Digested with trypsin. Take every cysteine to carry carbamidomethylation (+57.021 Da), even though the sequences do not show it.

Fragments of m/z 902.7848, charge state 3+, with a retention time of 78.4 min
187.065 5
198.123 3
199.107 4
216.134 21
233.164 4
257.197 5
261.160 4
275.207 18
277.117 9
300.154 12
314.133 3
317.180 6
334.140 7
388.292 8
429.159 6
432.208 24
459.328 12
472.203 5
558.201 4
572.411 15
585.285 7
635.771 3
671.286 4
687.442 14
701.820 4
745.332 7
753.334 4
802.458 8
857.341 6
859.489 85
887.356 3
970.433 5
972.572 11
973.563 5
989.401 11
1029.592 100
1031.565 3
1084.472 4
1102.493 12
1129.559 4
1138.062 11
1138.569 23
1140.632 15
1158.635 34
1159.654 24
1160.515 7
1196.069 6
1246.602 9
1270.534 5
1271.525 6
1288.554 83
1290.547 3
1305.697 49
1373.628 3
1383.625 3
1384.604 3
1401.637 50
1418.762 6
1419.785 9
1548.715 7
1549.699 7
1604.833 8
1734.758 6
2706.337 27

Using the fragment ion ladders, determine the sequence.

The neutral mass calculated from the precursor m/z 902.7848 and charge 3+ is 2705.333 Da.

y fragments, read from the C-terminus, starting with one water and one proton (19.018):
y2 275.207: +256.189 = a mass that would fit K + K
y3 388.292: +113.085 = L/I
y4 459.328: +71.036 = A
y5 572.411: +113.083 = L/I
y6 687.442: +115.031 = D
y7 802.458: +115.016 = D
y8 859.489: +57.031 = G
y9 972.572: +113.083 = L/I
y10 1029.592: +57.020 = G
y11 1158.635: +129.043 = E
y12 1305.697: +147.062 = F
y 1604.833: +299.136 = a stretch that the mass alone does not identify
Spacing between the final y ion and MH+: 1101.51 = a stretch that the mass alone does not identify

b series read N-terminus first; origin at a proton (1.007):
b2 216.134: +215.127 = tentatively K + S, order unknown
b3 317.180: +101.046 = T
b4 432.208: +115.028 = D
b 745.332: +313.124 = a stretch that the mass alone does not identify
b 989.401: +244.069 = tentatively D + E, or M(+15.99) + P, order unknown
b 1102.493: +113.092 = L/I
b 1288.554: +186.061 = tentatively W, or A + D, or E + G, order unknown
b 1401.637: +113.083 = L/I
b 1548.715: +147.078 = F

Together the steps give [215.127 Da]TD[313.124 Da][244.069 Da]L[186.061 Da]LFEGLGDDLAL[256.189 Da], with each open stretch written as its mass. Leu and Ile weigh the same, so both are written L.

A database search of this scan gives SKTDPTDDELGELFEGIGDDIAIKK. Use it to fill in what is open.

215.127 = SK (calculated 215.127)
313.124 = PTD (calculated 313.127)
244.069 = DE (calculated 244.070)
186.061 = GE (calculated 186.064)
256.189 = KK (calculated 256.190)
Whole peptide: calculated 2705.328 Da, measured 2705.333.

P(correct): 0.99
Identified fragments:
198.123,b2-H2O
199.107,b2-NH3
216.134,b2
233.164,LF-CO internal
257.197,y2-H2O
261.160,LF internal
275.207,y2
277.117,FE internal
300.154,b3-NH3
314.133,TDP internal
317.180,b3
334.140,FEG internal
388.292,y3
429.159,DPTD internal
432.208,b4
459.328,y4
558.201,PTDDE internal
572.411,y5
635.771,b12-H2O++
671.286,PTDDEL internal
687.442,y6
745.332,b7
802.458,y7
859.489,y8
972.572,y9
989.401,b9
1029.592,y10
1084.472,b10-H2O
1102.493,b10
1129.559,y21-NH3++
1138.062,y21++
1138.569,y21++ 13C
1140.632,y11-H2O
1158.635,y11
1270.534,b12-H2O
1271.525,b12-NH3
1288.554,b12
1305.697,y12
1383.625,b13-H2O
1384.604,b13-NH3
1401.637,b13
1548.715,b14
1604.833,y15
1734.758,b16
2706.337,prec